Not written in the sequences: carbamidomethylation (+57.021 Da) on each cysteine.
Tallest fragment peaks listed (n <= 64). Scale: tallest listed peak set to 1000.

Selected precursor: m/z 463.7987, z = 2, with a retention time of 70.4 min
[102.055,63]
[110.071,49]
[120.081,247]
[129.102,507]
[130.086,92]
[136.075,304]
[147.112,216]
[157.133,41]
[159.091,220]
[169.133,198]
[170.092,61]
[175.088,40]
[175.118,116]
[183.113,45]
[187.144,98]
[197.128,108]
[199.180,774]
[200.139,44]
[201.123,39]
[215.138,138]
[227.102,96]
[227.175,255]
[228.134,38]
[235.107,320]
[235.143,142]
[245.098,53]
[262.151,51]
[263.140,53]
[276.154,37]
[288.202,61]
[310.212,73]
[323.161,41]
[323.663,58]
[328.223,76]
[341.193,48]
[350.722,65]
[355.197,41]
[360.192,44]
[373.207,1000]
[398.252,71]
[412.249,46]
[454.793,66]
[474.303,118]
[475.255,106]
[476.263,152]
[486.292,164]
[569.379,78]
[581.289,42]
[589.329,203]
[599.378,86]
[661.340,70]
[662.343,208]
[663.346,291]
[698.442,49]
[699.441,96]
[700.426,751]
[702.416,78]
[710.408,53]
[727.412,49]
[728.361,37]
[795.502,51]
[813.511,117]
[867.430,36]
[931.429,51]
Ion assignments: 102.055 (imm E), 129.102 (y1-H2O), 130.086 (y1-NH3), 147.112 (y1), 187.144 (LT-CO internal), 197.128 (LT-H2O internal), 199.180 (a2), 215.138 (LT internal), 227.102 (PE internal), 227.175 (b2), 276.154 (y2), 310.212 (b3-H2O), 328.223 (b3), 350.722 (y6++), 355.197 (y3-H2O), 373.207 (y3), 398.252 (y7-H2O++), 454.793 (precursor-H2O++), 486.292 (y4), 599.378 (y5), 700.426 (y6), 795.502 (y7-H2O), 813.511 (y7)
Candidate peptides:
- LLTLIPEK (confidence 99%)
Explained intensity: 55% | Bond coverage: 7 of 7 | Neutral mass: 925.583 Da | Order not fixed by the main ion series: none

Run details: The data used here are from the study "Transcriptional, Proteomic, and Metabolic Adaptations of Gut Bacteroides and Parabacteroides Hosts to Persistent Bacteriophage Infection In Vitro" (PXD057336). For digestion, trypsin was used. Mass spectrometer Orbitrap Exploris 480, fragmentation HCD.